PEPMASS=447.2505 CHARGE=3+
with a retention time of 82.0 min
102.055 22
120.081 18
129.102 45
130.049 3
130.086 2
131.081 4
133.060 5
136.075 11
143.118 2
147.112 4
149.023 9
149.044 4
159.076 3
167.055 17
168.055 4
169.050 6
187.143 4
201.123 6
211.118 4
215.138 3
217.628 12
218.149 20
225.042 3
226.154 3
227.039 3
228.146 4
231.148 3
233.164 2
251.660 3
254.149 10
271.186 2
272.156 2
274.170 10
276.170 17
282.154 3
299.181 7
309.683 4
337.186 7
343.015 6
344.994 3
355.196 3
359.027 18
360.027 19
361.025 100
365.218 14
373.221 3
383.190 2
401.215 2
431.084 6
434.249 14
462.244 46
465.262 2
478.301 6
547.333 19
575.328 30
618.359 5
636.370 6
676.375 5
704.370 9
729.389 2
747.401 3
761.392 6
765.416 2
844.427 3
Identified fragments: y2 +KA 218.149, y3 +F 365.218, y4 +L 478.301, y6 +GT 636.370, y7 +E 765.416, b2 +AR 228.146, b3 +A 299.181, b4 +Y 462.244, b5 +L 575.328, b6 +E 704.370, b7 +G 761.392, y2-NH3 201.123, y6-H2O 618.359, y6-H2O²⁺ 309.683, y7-H2O 747.401, b2-NH3 211.118, b3-NH3 282.154, b8-H2O 844.427, a3 271.186, a4 434.249, a5 547.333, a6 676.375, immonium E 102.055, immonium F 120.081, immonium Y 136.075
Likeliest peptide: ARAYLEGTLFKA
Confidence in the match: 50%
Other candidates: ARAYIEGTLFKA (50%)

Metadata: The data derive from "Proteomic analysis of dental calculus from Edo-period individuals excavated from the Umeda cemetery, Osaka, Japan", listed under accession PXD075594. Sample conditions: organism: Homo sapiens; material: dental calculus (archaeological). Digest: trypsin. Spectra were acquired by HCD fragmentation; the instrument was Q Exactive Plus.